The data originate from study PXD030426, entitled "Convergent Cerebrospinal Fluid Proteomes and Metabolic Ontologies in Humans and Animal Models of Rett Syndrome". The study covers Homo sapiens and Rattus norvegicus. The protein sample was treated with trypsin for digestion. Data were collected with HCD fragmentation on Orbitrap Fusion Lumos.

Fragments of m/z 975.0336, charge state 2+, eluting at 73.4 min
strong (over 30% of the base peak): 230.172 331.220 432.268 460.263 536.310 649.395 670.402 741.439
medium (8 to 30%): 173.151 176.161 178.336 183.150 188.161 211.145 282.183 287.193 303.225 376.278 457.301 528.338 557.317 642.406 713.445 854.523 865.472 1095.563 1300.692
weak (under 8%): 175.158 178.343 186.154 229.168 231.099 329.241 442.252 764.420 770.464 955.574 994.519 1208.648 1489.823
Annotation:
- y1+, 376.278
- y2+, 536.310
- y3+, 649.395
- y4+, 764.420
- y5+, 865.472
- y6+, 994.519
- y7+, 1095.563
- y8+, 1208.648
- y11+, 1489.823
- b1+, 331.220
- b2+, 460.263
- b3+, 557.317
- b4+, 670.402
- b5+, 741.439
- b6+, 854.523
- b7+, 955.574
- b10+, 1300.692
- b2-H2O+, 442.252
- a1+, 303.225
- a2+, 432.268
- a4+, 642.406
- a5+, 713.445
- internal-PL-CO, 183.150
- internal-PL, 211.145
- internal-TE, 231.099
- internal-PLA, 282.183
- cleaved tag, 230.172
Top hit: [+229.1629]-TEPLALTETDIC[+57.0215]K[+229.1629]
How sure: confident
Formula: C79[13C]8H147N17[15N]2O28S
Share of listed intensity explained: 85%
Taxon: Homo sapiens
Precursor neutral mass: 1948.053 Da
Residues whose order the peaks leave open: none